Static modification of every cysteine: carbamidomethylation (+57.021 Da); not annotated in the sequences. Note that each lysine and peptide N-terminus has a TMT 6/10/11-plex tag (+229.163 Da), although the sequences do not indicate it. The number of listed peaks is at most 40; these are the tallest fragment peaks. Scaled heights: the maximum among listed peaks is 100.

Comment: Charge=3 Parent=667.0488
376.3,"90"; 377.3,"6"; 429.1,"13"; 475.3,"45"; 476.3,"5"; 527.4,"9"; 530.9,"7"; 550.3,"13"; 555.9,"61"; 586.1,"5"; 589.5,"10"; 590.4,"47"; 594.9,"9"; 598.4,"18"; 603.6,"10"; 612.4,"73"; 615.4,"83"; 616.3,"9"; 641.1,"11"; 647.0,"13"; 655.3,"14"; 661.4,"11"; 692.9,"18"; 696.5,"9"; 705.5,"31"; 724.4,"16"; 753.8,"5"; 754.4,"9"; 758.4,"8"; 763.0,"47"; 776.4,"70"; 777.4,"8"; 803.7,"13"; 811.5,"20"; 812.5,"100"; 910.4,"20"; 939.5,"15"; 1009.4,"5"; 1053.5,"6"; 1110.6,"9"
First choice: TNGLPVQNGIDADVK
Estimated confidence: very strong, 99%
Calculated monoisotopic mass: 1998.1151 Da
Precursor error: +4.7 ppm
Matched intensity: 85%
Backbone bonds with an ion: 10 of 14
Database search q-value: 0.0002
Observed mass: 1998.125 Da
Order not shown by the fragments: T1-L4, P5-V6
Explained peaks: {"y1": 376.3, "y1 isotope": 377.3, "y2": 475.3, "y2 isotope": 476.3, "b8²⁺": 527.4, "y8²⁺": 530.9, "b9²⁺": 555.9, "y3": 590.4, "y9²⁺": 594.9, "b4-NH3": 598.4, "b10-H2O²⁺": 603.6, "b10²⁺": 612.4, "b4": 615.4, "b4 isotope": 616.3, "y4": 661.4, "y11²⁺": 692.9, "b12-H2O²⁺": 696.5, "b12²⁺": 705.5, "b13-H2O²⁺": 753.8, "y5-H2O": 758.4, "b13²⁺": 763.0, "y5": 776.4, "y5 isotope": 777.4, "b6": 811.5, "b14²⁺": 812.5, "b7": 939.5, "b8": 1053.5, "b9": 1110.6}

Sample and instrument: Origin (species): Homo sapiens. Sample details: run type: fraction series; strain: Jurkat; material: cells; health: T-cell acute lymphoblastic leukemia cell line; time: 4 hours; tmt channels: vehicle (DMSO) x3, ALV1 1 µM, ALV2 1 µM; fraction: 4. Proteins were subjected to digestion with trypsin. MS instrument: Orbitrap Fusion Lumos | fragmentation: CID. Fragment masses are of low resolution, good to about 0.5 m/z.